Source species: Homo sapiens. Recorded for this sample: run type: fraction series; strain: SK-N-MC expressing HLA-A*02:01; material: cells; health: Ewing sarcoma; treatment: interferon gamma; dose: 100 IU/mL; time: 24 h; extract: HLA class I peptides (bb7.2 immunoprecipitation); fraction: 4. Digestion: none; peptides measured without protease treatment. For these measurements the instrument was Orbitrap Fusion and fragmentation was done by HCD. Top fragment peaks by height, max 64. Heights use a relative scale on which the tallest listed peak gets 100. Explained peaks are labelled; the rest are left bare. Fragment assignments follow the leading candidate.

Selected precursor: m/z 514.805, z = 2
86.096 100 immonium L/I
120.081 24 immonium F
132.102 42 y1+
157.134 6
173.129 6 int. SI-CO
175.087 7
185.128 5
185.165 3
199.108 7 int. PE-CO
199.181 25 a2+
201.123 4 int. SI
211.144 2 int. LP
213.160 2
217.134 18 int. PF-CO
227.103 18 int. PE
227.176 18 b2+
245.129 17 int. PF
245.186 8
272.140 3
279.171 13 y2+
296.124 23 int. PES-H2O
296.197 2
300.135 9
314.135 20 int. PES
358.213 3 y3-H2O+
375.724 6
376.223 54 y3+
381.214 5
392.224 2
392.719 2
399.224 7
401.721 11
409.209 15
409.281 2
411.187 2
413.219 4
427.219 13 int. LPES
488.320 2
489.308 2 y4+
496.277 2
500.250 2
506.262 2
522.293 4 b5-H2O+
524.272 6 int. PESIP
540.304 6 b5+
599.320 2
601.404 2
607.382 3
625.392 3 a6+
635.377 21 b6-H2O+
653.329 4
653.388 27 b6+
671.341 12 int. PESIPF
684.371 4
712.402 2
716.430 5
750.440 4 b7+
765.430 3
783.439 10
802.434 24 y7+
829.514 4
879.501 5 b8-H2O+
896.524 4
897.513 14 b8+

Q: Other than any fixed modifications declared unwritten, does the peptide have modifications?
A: No.

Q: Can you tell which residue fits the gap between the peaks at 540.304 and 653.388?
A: Peak-to-peak difference 113.084; matches leucine or isoleucine (L/I), residue mass 113.084.

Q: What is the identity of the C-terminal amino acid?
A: It is leucine or isoleucine (L/I).

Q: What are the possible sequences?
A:
* LLPESIPFL | confident

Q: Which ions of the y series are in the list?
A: y1, y2, y3, y4 and y7.